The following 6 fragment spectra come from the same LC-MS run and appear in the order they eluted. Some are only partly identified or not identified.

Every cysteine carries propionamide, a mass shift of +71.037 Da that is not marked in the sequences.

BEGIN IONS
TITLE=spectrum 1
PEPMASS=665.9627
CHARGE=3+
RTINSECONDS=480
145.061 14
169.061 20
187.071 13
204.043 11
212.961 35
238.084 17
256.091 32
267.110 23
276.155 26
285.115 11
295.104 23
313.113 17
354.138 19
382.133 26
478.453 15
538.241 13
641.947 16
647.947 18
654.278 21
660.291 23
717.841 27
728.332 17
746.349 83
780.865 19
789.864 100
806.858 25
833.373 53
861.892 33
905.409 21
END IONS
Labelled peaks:
m/z 276.155: y2
m/z 717.841: y12++
m/z 746.349: y13++
m/z 789.864: y14++
m/z 833.373: y15++
m/z 861.892: y16++
m/z 905.409: y17++
m/z 187.071: b2
m/z 780.865: y14-H2O++
m/z 169.061: b2-H2O
m/z 256.091: b3-H2O
m/z 313.113: b4-H2O
m/z 660.291: prec-NH3+++
m/z 145.061: int GS
What it could be: {"EGSGSSGTGEQKDN[Deamidated]QKEEK": "uncertain, 45%", "EGSGSSGTGEQ[Deamidated]KDNQKEEK": "outside chance, 20%", "EGSGSSGTGEQKDNQ[Deamidated]KEEK": "outside chance, 20%"}
Positional isomers that this scan does not fully resolve.

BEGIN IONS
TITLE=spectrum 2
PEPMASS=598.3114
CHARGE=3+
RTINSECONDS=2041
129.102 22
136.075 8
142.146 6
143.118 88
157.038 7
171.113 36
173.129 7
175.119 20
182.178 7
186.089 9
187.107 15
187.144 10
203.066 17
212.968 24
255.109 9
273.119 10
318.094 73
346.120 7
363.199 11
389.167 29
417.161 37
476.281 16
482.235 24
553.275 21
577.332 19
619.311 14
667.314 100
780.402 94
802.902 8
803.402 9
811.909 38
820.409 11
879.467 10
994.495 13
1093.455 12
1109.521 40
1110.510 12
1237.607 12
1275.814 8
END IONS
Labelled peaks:
m/z 175.119: y1
m/z 363.199: y3
m/z 476.281: y4
m/z 577.332: y5
m/z 820.409: y7
m/z 1109.521: y9
m/z 1237.607: y10
m/z 619.311: y10++
m/z 811.909: y14++
m/z 171.113: b2
m/z 802.902: y14-H2O++
m/z 143.118: a2
m/z 255.109: int ANS-H2O
m/z 273.119: int ANS
m/z 803.402: y14-H2O++ M+1
What it could be: {"AVANSLKSW[Oxidation]NETLTSR": "favoured, 75%"}

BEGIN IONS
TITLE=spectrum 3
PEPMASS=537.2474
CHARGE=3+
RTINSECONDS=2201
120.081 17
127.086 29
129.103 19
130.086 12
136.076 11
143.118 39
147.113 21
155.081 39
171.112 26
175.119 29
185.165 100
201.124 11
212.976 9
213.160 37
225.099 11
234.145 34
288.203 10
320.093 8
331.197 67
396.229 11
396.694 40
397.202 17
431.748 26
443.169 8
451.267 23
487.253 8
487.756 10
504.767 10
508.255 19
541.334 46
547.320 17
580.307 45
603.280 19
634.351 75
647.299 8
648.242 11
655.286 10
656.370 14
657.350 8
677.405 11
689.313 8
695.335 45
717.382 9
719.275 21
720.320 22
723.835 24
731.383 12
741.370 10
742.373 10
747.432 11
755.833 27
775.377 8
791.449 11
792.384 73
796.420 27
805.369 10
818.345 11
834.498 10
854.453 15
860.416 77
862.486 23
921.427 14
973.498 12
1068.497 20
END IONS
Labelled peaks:
m/z 175.119: y1
m/z 288.203: y2
m/z 451.267: y3
m/z 580.307: y4
m/z 695.335: y5
m/z 792.384: y6
m/z 396.694: y6++
m/z 921.427: y7
m/z 1068.497: y8
m/z 603.280: y9++
m/z 720.320: y11++
m/z 755.833: y12++
m/z 171.112: b2
m/z 689.313: b6
m/z 818.345: b7
m/z 723.835: y12-CH4SO++
m/z 143.118: a2
m/z 805.369: prec++
m/z 443.169: int AM[Oxidation]SH
m/z 120.081: immonium F
m/z 136.076: immonium Y
What it could be: {"VAM[Oxidation]SHFEPN[Deamidated]EYIR": "secure, 99%"}
Calculated mass: 1608.7242 Da | Source protein: Aconitate hydratase, mitochondrial (ACO2, P20004) | Order not fixed by the main ion series: M3-S4

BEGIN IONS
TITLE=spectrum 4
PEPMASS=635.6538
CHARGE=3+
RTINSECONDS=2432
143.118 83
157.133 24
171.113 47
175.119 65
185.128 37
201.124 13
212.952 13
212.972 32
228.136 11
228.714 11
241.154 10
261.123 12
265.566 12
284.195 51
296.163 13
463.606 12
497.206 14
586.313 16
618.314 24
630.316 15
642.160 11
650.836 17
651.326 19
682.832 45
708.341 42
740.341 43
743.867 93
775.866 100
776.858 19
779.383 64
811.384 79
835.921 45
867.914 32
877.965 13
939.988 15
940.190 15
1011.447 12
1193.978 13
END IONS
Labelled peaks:
m/z 175.119: y1
m/z 618.314: y11++
m/z 682.832: y12++
m/z 740.341: y13++
m/z 775.866: y14++
m/z 811.384: y15++
m/z 867.914: y16++
m/z 171.113: b2
m/z 284.195: b3
m/z 586.313: y11-CH4SO++
m/z 650.836: y12-CH4SO++
m/z 743.867: y14-CH4SO++
m/z 779.383: y15-CH4SO++
m/z 835.921: y16-CH4SO++
m/z 143.118: a2
m/z 157.133: int LA-CO
m/z 185.128: int LA
What it could be: {"GILAADESVGTM[Oxidation]GN[Deamidated]RLQR": "uncertain, 55%", "GILAADESVGTM[Oxidation]GNRLQ[Deamidated]R": "outside chance, 25%"}
Positional isomers that this scan does not fully resolve.

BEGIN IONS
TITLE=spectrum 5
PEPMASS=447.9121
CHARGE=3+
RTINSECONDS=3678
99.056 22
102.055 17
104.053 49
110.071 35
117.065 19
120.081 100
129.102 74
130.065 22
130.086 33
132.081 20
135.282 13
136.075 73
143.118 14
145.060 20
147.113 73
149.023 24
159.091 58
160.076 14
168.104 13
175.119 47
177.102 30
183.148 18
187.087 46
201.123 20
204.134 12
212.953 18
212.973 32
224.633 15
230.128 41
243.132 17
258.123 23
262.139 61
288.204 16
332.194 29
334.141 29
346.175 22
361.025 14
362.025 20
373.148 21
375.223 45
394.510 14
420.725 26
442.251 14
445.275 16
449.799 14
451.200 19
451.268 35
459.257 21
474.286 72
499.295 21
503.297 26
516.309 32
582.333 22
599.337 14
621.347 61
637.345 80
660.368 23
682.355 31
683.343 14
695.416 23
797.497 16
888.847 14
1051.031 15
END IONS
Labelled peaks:
m/z 147.113: y1
m/z 262.139: y2
m/z 375.223: y3
m/z 474.286: y4
m/z 660.368: y5
m/z 599.337: y9++
m/z 145.060: b2
m/z 224.633: b4++
m/z 682.355: b6
m/z 129.102: y1-H2O
m/z 130.086: y1-NH3
m/z 117.065: a2
m/z 120.081: immonium F
m/z 136.075: immonium Y
m/z 159.091: immonium W
What it could be: {"GSFK[Dimethyl]YAWVLDK": "probable, 85%"}
Calculated mass: 1340.7129 Da | Order not fixed by the main ion series: G1-S2, F3-K4, Y5-A6

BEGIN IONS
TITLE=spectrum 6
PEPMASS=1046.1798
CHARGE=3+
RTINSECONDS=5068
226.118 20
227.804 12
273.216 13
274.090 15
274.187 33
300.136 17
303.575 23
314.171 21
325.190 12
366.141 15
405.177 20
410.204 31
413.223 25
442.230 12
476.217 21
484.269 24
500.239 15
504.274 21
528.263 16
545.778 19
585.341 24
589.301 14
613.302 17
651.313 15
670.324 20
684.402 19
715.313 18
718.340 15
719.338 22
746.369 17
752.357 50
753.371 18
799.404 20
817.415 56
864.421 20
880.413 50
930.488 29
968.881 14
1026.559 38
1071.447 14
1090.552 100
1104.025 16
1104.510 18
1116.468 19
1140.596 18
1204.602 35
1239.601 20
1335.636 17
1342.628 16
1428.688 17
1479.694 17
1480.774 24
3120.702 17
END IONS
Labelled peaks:
m/z 274.187: y2
m/z 504.274: y4
m/z 651.313: y5
m/z 752.357: y6
m/z 880.413: y7
m/z 1090.552: y9
m/z 545.778: y9++
m/z 1204.602: y10
m/z 1335.636: y11
m/z 1479.694: y13
m/z 405.177: b4
m/z 476.217: b5
m/z 589.301: b6
m/z 718.340: b7
m/z 817.415: b8
m/z 930.488: b9
m/z 1026.559: y9-CH4SO
m/z 799.404: b8-H2O
m/z 1140.596: b11-H2O
m/z 300.136: int PMA
m/z 314.171: int ALE
m/z 413.223: int IPMA
m/z 613.302: int PMALAE
m/z 719.338: b7 M+1
What it could be: {"AFADALEVIPMALAENSGMNPIQTM[Oxidation]TEVR at M+1": "probable, 85%", "AFADALEVIPMALAEN[Deamidated]SGMNPIQTM[Oxidation]TEVR": "outside chance, 15%"}
The extra dalton could be deamidation or an isotope peak.
Calculated mass: 3134.5086 Da | Source protein: T-complex protein 1 subunit epsilon (CCT5, F1MWD3) | Order not fixed by the main ion series: A1-D4, P10-N16, S17-G18, P21-I22, T26-E27, V28-R29

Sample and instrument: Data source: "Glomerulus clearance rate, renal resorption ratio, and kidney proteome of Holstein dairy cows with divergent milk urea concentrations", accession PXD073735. Sample source (organism): Bos taurus. Sample details: strain: German Holstein; material: kidney cortex and medulla; medium: total mixed ration, 15% crude protein. The sample was digested using trypsin. The peptides were measured on Q Exactive HF.